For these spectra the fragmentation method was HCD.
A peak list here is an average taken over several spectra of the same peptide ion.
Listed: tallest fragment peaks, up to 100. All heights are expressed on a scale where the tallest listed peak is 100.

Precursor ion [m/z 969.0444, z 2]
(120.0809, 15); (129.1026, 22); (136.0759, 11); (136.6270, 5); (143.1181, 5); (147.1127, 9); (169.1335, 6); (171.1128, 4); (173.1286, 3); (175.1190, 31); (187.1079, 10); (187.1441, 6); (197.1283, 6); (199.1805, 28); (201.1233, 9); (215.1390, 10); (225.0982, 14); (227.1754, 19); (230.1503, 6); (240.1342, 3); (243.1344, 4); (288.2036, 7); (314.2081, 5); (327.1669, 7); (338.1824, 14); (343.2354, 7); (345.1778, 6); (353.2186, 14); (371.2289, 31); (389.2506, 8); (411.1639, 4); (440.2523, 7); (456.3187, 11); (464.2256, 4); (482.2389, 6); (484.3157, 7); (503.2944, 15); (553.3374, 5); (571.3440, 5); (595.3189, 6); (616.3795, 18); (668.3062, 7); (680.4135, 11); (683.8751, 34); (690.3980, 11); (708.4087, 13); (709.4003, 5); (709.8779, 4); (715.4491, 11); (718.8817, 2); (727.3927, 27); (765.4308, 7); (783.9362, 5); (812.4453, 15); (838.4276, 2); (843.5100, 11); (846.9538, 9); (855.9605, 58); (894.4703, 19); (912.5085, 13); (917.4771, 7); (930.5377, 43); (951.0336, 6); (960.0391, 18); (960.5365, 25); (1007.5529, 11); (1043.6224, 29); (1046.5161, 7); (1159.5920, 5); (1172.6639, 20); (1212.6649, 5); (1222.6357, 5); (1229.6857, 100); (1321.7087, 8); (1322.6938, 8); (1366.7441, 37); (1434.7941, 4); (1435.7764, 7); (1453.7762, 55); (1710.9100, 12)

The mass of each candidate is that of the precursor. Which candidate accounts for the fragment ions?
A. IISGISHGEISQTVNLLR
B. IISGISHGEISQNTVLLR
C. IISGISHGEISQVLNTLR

IISGISHGEISQVLNTLR (C).

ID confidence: secure
Labelled peaks:
| m/z | ion |
|---|---|
| 143.1181 | int. GI-CO |
| 171.1128 | int. GI |
| 173.1286 | int. IS-CO |
| 175.1190 | y1+ |
| 187.1441 | int. TL-CO |
| 197.1283 | int. TL-H2O |
| 199.1805 | a2+ |
| 201.1233 | int. IS |
| 215.1390 | int. TL |
| 225.0982 | int. SH |
| 227.1754 | b2+ |
| 243.1344 | int. EI |
| 288.2036 | y2+ |
| 314.2081 | b3+ |
| 338.1824 | int. ISH |
| 343.2354 | a4+ |
| 345.1778 | int. SGIS |
| 353.2186 | b4-H2O+ |
| 371.2289 | b4+ |
| 389.2506 | y3+ |
| 411.1639 | int. SHGE |
| 456.3187 | a5+ |
| 484.3157 | b5+ |
| 503.2944 | y4+ |
| 553.3374 | b6-H2O+ |
| 571.3440 | b6+ |
| 616.3795 | y5+ |
| 680.4135 | a7+ |
| 683.8751 | y12++ |
| 690.3980 | b7-H2O+ |
| 708.4087 | b7+ |
| 709.4003 | b7+ M+1 |
| 715.4491 | y6+ |
| 718.8817 | y13-NH3++ |
| 727.3927 | y13++ |
| 765.4308 | b8+ |
| 783.9362 | y14++ |
| 812.4453 | y15++ |
| 843.5100 | y7+ |
| 846.9538 | y16-H2O++ |
| 855.9605 | y16++ |
| 894.4703 | b9+ |
| 912.5085 | y17++ |
| 930.5377 | y8+ |
| 960.0391 | precursor-H2O++ |
| 960.5365 | precursor-NH3++ |
| 1007.5529 | b10+ |
| 1043.6224 | y9+ |
| 1172.6639 | y10+ |
| 1212.6649 | y11-NH3+ |
| 1222.6357 | b12+ |
| 1229.6857 | y11+ |
| 1321.7087 | b13+ |
| 1322.6938 | b13+ M+1 |
| 1366.7441 | y12+ |
| 1434.7941 | b14+ |
| 1435.7764 | y13-H2O+ |
| 1453.7762 | y13+ |
| 1710.9100 | y16+ |